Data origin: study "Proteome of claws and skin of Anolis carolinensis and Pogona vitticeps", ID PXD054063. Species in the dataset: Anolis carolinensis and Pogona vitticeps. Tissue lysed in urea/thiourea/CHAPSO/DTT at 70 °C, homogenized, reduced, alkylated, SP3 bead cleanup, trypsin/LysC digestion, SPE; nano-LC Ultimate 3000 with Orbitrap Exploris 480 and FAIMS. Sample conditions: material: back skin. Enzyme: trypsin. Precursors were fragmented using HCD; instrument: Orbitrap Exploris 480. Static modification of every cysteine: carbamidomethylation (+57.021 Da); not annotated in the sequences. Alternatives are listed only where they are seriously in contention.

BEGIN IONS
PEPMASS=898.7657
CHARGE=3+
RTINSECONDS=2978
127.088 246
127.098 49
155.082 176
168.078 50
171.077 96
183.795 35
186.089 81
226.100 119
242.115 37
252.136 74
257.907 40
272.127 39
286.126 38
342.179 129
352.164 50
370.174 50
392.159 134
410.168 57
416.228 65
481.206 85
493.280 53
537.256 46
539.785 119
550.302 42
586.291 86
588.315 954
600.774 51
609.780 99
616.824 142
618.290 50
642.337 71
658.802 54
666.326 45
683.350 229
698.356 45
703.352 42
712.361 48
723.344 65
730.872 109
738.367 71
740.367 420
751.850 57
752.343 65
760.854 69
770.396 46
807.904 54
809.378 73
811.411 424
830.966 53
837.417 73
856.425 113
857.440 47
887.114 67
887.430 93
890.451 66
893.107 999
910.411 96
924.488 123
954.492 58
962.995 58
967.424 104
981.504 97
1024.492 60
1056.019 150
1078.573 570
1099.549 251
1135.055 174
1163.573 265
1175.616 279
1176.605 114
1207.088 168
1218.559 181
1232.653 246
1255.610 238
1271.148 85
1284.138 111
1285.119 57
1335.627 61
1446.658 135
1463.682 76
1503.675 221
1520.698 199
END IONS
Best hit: (-17.03)-QGPSGASGERGPPGPM(+15.99)GPPGLAGPPGEAGR
P(correct): 85%
Competing matches: anything else [15%]
Modified residues: cyclisation to pyroglutamate on the N-terminus and oxidation on M16; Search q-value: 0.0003; From protein: Collagen alpha-1(I) chain isoform X1 (COL1A1, A0A6J0TM70); Protein positions: 975-1004; Taxon: Pogona vitticeps
Annotation: y13 2+ (588.315), y12 (1078.573), y9 (811.411), y8 (740.367), y13 (1175.616), y14 (1232.653), int. GP-CO (127.088), y7 (683.350), b14 (1218.559), int. GP (155.082), y14 2+ (616.824), b5-H2O (392.159), y7 2+ (342.179), y10 (924.488), y12 2+ (539.785), b11 (967.424), b14 2+ (609.780), y11 (981.504), b10 (910.411), y6 (586.291), b6 (481.206), int. GPP (252.136), y8-NH3 (723.344), b5 (410.168), int. PPGLAG (493.280), b14-H2O 2+ (600.774), y7-NH3 (666.326), int. GPS (242.115)